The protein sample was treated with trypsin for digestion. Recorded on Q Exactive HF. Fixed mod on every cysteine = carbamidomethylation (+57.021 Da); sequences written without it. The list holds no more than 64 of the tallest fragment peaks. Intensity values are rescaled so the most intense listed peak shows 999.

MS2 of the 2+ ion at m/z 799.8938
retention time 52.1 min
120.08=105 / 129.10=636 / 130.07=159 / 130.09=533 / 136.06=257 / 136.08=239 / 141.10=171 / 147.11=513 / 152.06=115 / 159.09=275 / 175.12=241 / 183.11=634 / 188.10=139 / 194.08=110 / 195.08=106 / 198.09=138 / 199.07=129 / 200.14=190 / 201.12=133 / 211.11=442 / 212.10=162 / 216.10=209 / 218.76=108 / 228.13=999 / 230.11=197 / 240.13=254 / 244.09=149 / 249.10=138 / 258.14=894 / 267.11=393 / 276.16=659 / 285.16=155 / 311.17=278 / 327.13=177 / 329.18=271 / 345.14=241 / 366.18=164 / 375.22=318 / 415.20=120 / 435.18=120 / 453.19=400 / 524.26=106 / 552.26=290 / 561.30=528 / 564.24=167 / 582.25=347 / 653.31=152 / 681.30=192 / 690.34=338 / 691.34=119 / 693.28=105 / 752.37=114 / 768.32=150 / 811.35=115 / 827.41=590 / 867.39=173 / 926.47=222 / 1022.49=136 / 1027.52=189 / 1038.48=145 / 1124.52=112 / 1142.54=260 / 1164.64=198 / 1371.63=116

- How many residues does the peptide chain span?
  The peptide is 13 residues long.

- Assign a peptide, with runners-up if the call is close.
  LNTQDTVHEWVEK [near certain]

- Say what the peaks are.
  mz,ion
129.10,y1-H2O
130.09,y1-NH3
147.11,y1
159.09,imm(W)
183.11,int(TV-H2O)
188.10,int(NT-CO)
198.09,int(NT-H2O)
200.14,a2
201.12,int(TV)
211.11,b2-NH3
212.10,int(TQ-H2O)
216.10,int(NT)
228.13,b2
230.11,int(TQ)
244.09,int(QD)
249.10,int(HE-H2O)
258.14,y2-H2O
267.11,int(HE)
276.16,y2
311.17,b3-H2O
327.13,int(TQD-H2O)
329.18,b3
345.14,int(TQD)
375.22,y3
415.20,int(EWV)
561.30,y4
653.31,b11-H2O++
690.34,y5
827.41,y6
926.47,y7
1027.52,y8
1038.48,b9
1142.54,y9

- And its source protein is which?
  Tyrosine--tRNA ligase (tyrS, B4EWL6, Proteus mirabilis), residues 95 to 107.